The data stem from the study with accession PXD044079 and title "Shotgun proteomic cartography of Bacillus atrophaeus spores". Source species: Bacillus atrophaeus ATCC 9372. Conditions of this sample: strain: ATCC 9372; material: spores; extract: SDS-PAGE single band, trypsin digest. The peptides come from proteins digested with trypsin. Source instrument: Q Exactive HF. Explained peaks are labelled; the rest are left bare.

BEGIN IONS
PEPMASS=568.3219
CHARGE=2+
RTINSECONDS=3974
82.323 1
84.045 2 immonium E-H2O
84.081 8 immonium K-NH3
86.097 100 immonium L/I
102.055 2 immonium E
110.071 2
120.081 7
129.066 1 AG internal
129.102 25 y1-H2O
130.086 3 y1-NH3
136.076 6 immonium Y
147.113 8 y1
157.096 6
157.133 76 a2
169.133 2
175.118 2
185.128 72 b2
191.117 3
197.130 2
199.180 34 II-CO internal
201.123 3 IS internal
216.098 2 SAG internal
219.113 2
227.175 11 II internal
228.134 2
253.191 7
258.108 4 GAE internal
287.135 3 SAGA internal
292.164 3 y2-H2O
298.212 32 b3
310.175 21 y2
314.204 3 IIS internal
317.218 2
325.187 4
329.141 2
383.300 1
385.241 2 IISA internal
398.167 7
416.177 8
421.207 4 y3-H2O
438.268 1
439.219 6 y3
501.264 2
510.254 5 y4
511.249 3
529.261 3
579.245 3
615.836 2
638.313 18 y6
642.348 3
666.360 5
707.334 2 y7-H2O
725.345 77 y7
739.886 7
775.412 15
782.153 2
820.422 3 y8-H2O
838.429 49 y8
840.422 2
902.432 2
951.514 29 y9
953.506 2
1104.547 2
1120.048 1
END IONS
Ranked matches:
1) AIIISAGAEYK (confidence 99%)
PTMs: none
Elemental formula: C52H86N12O16
Calculated monoisotopic mass: 1134.6285 Da
Precursor error: +0.7 ppm
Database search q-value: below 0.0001
Source protein: Thioredoxin reductase (BATR1942_15300, A0ABM5M1P7)